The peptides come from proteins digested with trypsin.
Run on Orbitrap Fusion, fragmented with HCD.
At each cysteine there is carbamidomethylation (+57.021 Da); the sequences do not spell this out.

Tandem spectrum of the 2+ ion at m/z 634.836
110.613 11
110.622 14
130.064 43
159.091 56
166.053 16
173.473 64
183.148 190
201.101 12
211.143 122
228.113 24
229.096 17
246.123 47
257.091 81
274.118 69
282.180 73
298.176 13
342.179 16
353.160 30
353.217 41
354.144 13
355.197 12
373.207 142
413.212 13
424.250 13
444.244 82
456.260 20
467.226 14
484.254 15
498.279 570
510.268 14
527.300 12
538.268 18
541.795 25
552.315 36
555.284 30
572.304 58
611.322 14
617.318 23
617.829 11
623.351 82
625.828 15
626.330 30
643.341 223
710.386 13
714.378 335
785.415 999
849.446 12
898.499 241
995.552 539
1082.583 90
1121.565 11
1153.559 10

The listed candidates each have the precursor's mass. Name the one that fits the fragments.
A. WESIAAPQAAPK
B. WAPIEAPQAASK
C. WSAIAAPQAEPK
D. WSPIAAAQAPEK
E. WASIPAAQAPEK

Answer: D, WSPIAAAQAPEK.

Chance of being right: 99%
Fragment annotation: imm W = 159.091 | int PI-CO = 183.148 | int PI = 211.143 | a2 = 246.123 | b2 = 274.118 | int PIA = 282.180 | int SPI = 298.176 | int AAAQ = 342.179 | b3-H2O = 353.160 | int PIAA = 353.217 | y3-H2O = 355.197 | y3 = 373.207 | y4 = 444.244 | a4 = 456.260 | b4 = 484.254 | y10++ = 498.279 | y11++ = 541.795 | int PIAAAQ = 552.315 | y5 = 572.304 | prec-H2O++ = 625.828 | b6 = 626.330 | y6 = 643.341 | y7 = 714.378 | y8 = 785.415 | y9 = 898.499 | y10 = 995.552 | y11 = 1082.583